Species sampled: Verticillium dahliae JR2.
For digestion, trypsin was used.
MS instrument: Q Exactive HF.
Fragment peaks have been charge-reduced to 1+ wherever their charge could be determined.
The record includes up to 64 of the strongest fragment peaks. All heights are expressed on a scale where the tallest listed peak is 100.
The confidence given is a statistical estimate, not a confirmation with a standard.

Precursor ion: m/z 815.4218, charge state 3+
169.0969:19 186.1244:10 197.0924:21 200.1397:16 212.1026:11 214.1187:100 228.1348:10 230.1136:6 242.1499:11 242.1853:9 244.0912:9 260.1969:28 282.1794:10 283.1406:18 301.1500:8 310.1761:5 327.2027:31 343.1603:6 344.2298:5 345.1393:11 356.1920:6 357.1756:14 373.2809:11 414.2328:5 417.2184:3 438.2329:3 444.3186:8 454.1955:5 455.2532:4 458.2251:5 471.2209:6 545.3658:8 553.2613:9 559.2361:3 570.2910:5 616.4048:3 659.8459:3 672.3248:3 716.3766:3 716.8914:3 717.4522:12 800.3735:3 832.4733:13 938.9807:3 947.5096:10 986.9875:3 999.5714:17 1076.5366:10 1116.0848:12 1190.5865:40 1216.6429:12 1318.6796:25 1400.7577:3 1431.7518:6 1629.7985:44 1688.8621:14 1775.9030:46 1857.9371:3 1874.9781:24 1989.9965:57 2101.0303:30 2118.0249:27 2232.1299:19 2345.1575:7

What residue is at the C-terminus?
It is lysine (K).

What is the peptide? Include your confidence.
VNLQDVSGAEIKNEDDTATAILK [0.99]

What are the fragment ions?
b_2 (214.1187), y_19 (1989.9965), y_17 (1775.9030), y_11 (1190.5865), b_3 (327.2027), y_20-17 (2101.0303), y_2 (260.1969), y_20 (2118.0249), y_12 (1318.6796), y_18 (1874.9781), b_2-17 (197.0924), internal NL-28 (200.1397), internal LQD (357.1756), y_16 (1688.8621), y_8 (832.4733), y_7 (717.4522), y_21^2 (1116.0848), y_3 (373.2809), internal SGAE (345.1393), internal LQ (242.1499), y_9 (947.5096), a_2 (186.1244), y_10 (1076.5366), internal NL (228.1348), y_2-18 (242.1853), b_5-17 (553.2613), internal QD (244.0912), y_4 (444.3186), y_5 (545.3658), y_22 (2345.1575), internal NLQ (356.1920), y_13 (1431.7518), internal NLQD (471.2209), internal QDV (343.1603), b_5 (570.2910), b_3-17 (310.1761), b_4 (455.2532), y_18-17 (1857.9371), y_13^2 (716.3766), y_19-17^2 (986.9875), b_4-17 (438.2329), y_12^2 (659.8459), y_6 (616.4048)

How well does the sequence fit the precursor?
From the calculated m/z, 815.4220, an error of -0.3 ppm follows.

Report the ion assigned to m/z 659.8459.
The ion observed at m/z 659.8459 is y_12^2. It represents the last 12 residues (KNEDDTATAILK), charge 2+.